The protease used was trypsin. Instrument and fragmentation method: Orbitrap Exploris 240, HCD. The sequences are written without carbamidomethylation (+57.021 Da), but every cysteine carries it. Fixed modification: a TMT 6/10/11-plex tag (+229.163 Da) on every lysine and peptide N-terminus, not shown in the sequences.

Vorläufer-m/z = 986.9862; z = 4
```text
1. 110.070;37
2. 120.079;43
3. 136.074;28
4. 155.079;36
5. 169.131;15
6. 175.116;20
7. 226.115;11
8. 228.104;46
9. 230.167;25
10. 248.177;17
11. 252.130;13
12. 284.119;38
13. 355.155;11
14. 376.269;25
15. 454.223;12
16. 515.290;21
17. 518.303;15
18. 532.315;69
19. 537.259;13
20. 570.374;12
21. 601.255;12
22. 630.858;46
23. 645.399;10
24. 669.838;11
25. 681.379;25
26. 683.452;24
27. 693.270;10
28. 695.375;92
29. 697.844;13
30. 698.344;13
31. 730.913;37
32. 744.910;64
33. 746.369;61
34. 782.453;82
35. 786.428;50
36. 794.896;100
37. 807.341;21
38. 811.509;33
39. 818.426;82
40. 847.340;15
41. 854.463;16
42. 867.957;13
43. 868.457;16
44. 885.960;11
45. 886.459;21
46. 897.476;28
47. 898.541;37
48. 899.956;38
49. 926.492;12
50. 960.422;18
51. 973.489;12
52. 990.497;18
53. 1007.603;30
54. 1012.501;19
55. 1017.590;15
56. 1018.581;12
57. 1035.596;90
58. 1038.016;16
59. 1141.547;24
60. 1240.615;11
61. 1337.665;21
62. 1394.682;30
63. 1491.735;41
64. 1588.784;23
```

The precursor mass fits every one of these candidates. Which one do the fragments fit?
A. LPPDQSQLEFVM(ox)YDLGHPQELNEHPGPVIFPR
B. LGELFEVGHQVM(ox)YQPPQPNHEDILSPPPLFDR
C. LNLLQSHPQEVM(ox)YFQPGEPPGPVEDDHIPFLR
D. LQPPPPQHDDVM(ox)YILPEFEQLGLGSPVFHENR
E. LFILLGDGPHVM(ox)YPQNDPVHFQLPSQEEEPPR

Candidate C, LNLLQSHPQEVM(ox)YFQPGEPPGPVEDDHIPFLR. Count of matched b and y ions: 2 for A, 2 for B, 27 for C, 1 for D and 1 for E.

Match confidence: 99%
Annotated peaks:
m/z 794.896: y14++
m/z 695.375: b10++
m/z 1035.596: b7+
m/z 782.453: y6+
m/z 818.426: b12++
m/z 532.315: y4+
m/z 744.910: b11++
m/z 746.369: y13++
m/z 630.858: b9++
m/z 120.079: F immonium
m/z 1491.735: y13+
m/z 899.956: b13++
m/z 284.119: int PGE
m/z 898.541: b6+
m/z 110.070: H immonium
m/z 155.079: int PG
m/z 811.509: b5+
m/z 1394.682: y12+
m/z 1007.603: a7+
m/z 136.074: Y immonium
m/z 897.476: y7+
m/z 230.167: whole tag
m/z 683.452: b4+
m/z 1141.547: y9+
m/z 1588.784: y14+
m/z 1337.665: y11+
m/z 515.290: y4-NH3+
m/z 175.116: y1+
m/z 1012.501: y8+
m/z 1017.590: b7-H2O+
m/z 518.303: b7++
m/z 252.130: int PPG
m/z 698.344: y12++ iso1
m/z 697.844: y12++
m/z 973.489: b14++
m/z 454.223: int PQEV
m/z 570.374: b3+
m/z 601.255: int PQEVM(ox)
m/z 226.115: int PQ
m/z 355.155: int PQE
m/z 1240.615: y10+
m/z 645.399: y5+
m/z 693.270: int PVEDDH